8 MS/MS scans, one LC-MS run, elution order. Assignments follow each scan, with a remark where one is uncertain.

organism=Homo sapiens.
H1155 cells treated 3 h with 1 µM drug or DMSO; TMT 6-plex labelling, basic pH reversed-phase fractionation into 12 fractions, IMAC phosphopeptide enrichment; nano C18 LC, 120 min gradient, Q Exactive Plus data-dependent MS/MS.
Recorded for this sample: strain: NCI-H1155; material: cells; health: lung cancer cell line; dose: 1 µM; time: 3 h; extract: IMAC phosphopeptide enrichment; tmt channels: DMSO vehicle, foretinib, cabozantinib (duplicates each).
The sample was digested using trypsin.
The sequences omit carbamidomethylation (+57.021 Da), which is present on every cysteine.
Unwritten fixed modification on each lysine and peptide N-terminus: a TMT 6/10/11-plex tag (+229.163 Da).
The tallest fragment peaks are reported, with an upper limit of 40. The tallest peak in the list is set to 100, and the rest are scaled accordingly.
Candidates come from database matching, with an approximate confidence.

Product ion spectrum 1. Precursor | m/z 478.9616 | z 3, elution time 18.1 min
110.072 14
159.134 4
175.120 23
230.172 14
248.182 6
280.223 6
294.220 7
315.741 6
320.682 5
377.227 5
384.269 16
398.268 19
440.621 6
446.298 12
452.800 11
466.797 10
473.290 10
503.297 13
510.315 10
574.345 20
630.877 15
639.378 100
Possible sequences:
- KAHHSQLR (prob. 0.99)
Intensity explained: 44%
Taxon: Homo sapiens
Observed mass: 1433.863 Da
Fragment annotation: 175.12 = y1+ | 574.35 = b6++ | 398.27 = b3++ | 110.07 = immonium H | 230.17 = intact tag | 503.30 = y4+ | 473.29 = parent-NH3+++ | 466.80 = b4++ | 510.32 = b5++ | 294.22 = b1++ | 320.68 = y5++

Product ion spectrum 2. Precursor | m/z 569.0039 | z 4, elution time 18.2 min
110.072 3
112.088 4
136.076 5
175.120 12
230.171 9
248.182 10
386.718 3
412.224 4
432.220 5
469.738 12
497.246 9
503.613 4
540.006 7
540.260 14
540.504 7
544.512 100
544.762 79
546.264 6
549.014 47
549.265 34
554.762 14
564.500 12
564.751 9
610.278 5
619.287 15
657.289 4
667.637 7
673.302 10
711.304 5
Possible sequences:
- HSGSRS[+79.9663]DEDRYQNGAER (prob. 0.45)
- HS[+79.9663]GSRSDEDRYQNGAER (prob. 0.30)
- HSGS[+79.9663]RSDEDRYQNGAER (prob. 0.25)
Localization is not certain.
Taxon: Homo sapiens
Observed mass: 2271.986 Da
Fragment annotation, taking the likeliest candidate: 544.51 = parent-H3PO4++++ | 544.76 = parent-H3PO4++++ 13C | 619.29 = y10++ | 554.76 = y9++ | 469.74 = b7-H3PO4++ | 564.50 = parent-H2O++++ | 175.12 = y1+ | 230.17 = intact tag | 497.25 = y8++ | 564.75 = parent-NH3++++ | 546.26 = y5+ | 711.30 = y12-H3PO4++ | 136.08 = immonium Y | 432.22 = y4+ | 610.28 = y10-H2O++ | 412.22 = b6-H3PO4++ | 112.09 = immonium R-NH3 | 657.29 = b15+++ | 110.07 = immonium H

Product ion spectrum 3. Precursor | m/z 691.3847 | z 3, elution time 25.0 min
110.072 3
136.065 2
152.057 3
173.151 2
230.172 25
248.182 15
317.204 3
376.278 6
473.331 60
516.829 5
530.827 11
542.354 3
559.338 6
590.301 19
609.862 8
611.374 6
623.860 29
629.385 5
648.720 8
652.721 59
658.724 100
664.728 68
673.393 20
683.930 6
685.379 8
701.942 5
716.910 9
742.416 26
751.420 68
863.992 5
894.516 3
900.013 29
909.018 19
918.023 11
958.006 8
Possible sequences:
- SSADKIGEVSS[+79.9663]PK (prob. 0.98)
Intensity explained: 56%
Taxon: Homo sapiens
Observed mass: 2071.132 Da
Fragment annotation: 658.72 = parent-H3PO4+++ | 751.42 = b11-H3PO4++ | 473.33 = y2+ | 623.86 = b8++ | 230.17 = intact tag | 673.39 = b9++ | 590.30 = b4+ | 530.83 = b6++ | 716.91 = b10++ | 685.38 = parent-H2O+++ | 559.34 = b7++ | 376.28 = y1+ | 629.39 = y4-H3PO4+ | 317.20 = b1+ | 542.35 = y3-H3PO4+

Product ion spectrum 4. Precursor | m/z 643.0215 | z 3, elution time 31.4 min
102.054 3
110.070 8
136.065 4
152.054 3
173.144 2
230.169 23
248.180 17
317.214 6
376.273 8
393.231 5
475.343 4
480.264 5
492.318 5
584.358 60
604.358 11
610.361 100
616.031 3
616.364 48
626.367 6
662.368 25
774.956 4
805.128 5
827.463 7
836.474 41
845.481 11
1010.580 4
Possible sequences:
- YSLS[+79.9663]PSKSYK (prob. 0.90)
Intensity explained: 57%
Observed mass: 1926.043 Da
Fragment annotation: 610.36 = parent-H3PO4+++ | 584.36 = y6++ | 662.37 = b4-H3PO4+ | 230.17 = intact tag | 376.27 = y1+ | 626.37 = y3+ | 480.26 = b2+ | 492.32 = y4++ | 393.23 = b1+

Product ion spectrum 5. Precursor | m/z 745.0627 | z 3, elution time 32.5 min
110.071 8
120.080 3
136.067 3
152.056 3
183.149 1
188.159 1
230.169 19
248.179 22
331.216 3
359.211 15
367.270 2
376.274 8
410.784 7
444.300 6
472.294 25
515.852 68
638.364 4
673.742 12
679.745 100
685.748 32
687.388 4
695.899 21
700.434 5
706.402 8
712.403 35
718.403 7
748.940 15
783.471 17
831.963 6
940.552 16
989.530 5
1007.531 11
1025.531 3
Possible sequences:
- EIPS[+79.9663]ATQS[+79.9663]PISKK (prob. 0.80)
- EIPS[+79.9663]AT[+79.9663]QSPISKK (prob. 0.15)
Localization is not certain.
Taxon: Homo sapiens
Observed mass: 2232.166 Da
Fragment annotation, taking the likeliest candidate: 515.85 = y5++ | 712.40 = parent-H3PO4+++ | 472.29 = b2+ | 230.17 = intact tag | 359.21 = b1+ | 376.27 = y1+ | 410.78 = y3++ | 444.30 = a2+ | 700.43 = y9-H3PO4++ | 638.36 = b4-H3PO4+ | 331.22 = a1+ | 367.27 = y2++

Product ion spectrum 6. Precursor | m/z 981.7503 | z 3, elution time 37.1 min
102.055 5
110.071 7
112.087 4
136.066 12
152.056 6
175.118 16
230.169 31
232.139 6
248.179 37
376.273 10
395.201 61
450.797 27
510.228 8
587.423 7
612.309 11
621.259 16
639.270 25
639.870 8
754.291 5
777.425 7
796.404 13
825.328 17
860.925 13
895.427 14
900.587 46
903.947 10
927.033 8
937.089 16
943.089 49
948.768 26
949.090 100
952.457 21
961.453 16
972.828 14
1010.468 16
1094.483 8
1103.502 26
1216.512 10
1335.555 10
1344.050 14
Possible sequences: unidentified
Observed mass: 2942.229 Da

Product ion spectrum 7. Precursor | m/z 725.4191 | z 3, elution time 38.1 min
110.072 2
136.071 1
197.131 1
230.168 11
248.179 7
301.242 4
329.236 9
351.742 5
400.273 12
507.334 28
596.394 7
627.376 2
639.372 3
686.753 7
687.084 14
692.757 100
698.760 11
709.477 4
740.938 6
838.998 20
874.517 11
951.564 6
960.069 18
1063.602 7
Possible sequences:
- VAPVINNGS[+79.9663]PTILGKR (prob. 0.99)
Intensity explained: 76%
Taxon: Homo sapiens
Observed mass: 2173.235 Da
Fragment annotation: 692.76 = parent-H3PO4+++ | 507.33 = y7++ | 839.00 = y14-H3PO4++ | 400.27 = b2+ | 874.52 = y15-H3PO4++ | 230.17 = intact tag | 329.24 = b1+ | 596.39 = b4+ | 1063.60 = b9-H3PO4+ | 740.94 = y12-H3PO4++ | 351.74 = y4++ | 709.48 = b5+ | 301.24 = a1+ | 627.38 = y10-H3PO4++

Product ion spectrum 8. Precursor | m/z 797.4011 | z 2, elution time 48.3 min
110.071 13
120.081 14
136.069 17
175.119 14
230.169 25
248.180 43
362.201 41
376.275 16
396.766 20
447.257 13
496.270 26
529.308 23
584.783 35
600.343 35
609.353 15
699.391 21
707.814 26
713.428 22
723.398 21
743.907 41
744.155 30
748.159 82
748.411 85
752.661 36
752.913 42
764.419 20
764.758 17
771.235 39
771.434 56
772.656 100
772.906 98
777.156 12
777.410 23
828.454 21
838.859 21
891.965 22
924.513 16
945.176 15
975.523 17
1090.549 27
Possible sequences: unidentified
Observed mass: 1592.788 Da